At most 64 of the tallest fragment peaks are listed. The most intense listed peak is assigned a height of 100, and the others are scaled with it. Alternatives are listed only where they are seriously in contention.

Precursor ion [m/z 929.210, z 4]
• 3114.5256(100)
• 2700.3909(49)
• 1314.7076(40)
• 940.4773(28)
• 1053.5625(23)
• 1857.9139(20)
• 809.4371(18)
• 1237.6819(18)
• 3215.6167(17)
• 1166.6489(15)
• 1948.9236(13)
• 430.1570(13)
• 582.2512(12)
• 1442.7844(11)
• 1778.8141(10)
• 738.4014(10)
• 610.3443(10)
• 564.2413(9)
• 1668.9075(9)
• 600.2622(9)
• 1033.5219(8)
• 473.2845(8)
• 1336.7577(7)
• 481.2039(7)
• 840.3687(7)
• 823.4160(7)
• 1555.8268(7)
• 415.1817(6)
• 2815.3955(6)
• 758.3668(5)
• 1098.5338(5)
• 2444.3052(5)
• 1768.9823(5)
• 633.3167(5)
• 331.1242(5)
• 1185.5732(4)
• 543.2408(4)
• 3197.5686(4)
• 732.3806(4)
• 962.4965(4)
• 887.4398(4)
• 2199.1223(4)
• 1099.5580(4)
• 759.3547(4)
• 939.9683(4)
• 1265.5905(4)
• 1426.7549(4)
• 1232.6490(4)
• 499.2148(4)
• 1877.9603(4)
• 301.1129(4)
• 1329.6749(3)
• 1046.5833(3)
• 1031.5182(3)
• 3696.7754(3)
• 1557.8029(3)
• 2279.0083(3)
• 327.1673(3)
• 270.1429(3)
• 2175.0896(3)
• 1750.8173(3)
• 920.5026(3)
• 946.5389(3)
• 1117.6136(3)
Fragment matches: 473.2845 (y4) | 610.3443 (y5 +H) | 738.4014 (y6 +Q) | 809.4371 (y7 +A) | 940.4773 (y8 +M) | 1053.5625 (y9 +L) | 1166.6489 (y10 +L) | 1237.6819 (y11 +A) | 1336.7577 (y12 +V) | 2700.3909 (y25) | 2815.3955 (y26 +D) | 3215.6167 (y30) | 331.1242 (b4) | 499.2148 (b6 +PA) | 600.2622 (b7 +T) | 2279.0083 (b23) | 481.2039 (b6-H2O) | 582.2512 (b7-H2O) | 1265.5905 (b26-H2O^2+) | 270.1429 (int PAT) | 327.1673 (int GPAT) | 415.1817 (int PTTD)
Rank 1: TGDGPATPTTDPAADRNPTPETDVVALLMAQHGQIR
ID confidence: highly likely
Mods: none
Chemical formula: C156H253N47O56S
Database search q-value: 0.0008
Source protein: Hemerythrin HHE cation binding domain protein (SRIMR7_27820, A0ABY3ZBY9)
Location: 7-42
Species: Streptomyces rimosus

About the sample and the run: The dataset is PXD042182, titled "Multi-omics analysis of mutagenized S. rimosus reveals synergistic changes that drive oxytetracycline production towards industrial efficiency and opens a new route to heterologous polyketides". The sample originates from Streptomyces rimosus subsp. rimosus. The sample was digested using trypsin. The instrument in this experiment was Q Exactive HF. Note that fragments of known charge are reported as if singly charged.